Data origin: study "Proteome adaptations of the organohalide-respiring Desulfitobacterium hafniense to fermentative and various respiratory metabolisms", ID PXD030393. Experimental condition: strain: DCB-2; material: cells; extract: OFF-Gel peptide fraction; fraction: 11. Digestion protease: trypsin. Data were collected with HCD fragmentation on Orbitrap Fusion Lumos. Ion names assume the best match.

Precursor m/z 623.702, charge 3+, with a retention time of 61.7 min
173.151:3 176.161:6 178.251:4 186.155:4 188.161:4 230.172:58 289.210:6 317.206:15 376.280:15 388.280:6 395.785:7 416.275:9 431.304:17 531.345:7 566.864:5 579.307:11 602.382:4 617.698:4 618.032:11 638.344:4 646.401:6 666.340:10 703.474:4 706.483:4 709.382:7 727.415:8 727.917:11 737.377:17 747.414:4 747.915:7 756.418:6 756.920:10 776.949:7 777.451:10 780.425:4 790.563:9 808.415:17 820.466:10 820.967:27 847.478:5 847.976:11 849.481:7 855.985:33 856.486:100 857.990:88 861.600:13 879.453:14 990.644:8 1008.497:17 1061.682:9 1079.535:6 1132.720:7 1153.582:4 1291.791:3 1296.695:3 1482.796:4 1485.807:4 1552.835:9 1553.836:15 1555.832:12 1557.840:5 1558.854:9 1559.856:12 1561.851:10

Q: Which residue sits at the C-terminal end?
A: Lysine, K.

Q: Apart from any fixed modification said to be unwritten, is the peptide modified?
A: Yes; a TMT 6/10/11-plex tag on the N-terminus, dioxidation on M3, a TMT 6/10/11-plex tag on K11 and a TMT 6/10/11-plex tag on K12.

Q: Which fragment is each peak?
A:
y(1) +K(+229.16) 376.280
y(3) +GK(+229.16) 790.563
y(3)++ 395.785
y(4) +A 861.600
y(4)++ 431.304
y(5) +E 990.644
y(6) +A 1061.682
y(6)++ 531.345
y(7) +A 1132.720
y(7)++ 566.864
y(8)++ +A 602.382
y(10)++ +M(+31.99)S 727.415
y(11)++ +V 776.949
b(1) +(+229.16)-S 317.206
b(2) +V 416.275
b(3) +M(+31.99) 579.307
b(4) +S 666.340
b(5) +A 737.377
b(6) +A 808.415
b(7) +A 879.453
b(8) +E 1008.497
b(9) +A 1079.535
b(11)++ +GK(+229.16) 747.414
a(1) 289.210
a(2) 388.280
a(4) 638.344
a(5) 709.382
a(6) 780.425
precursor-H2O+++ 617.698
precursor-NH3+++ 618.032
cleaved tag 230.172
y(10)++ iso1 727.917
b(11)++ iso1 747.915
y(11)++ iso1 777.451

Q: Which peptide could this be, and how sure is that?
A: (+229.16)-SVM(+31.99)SAAAEAGK(+229.16)K(+229.16)
Conf.: 90%

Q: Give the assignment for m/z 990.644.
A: m/z 990.644 is y(5): the last 5 residues (EAGKK), charge 1+.

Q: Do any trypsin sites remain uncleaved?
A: 1 in total, after K11.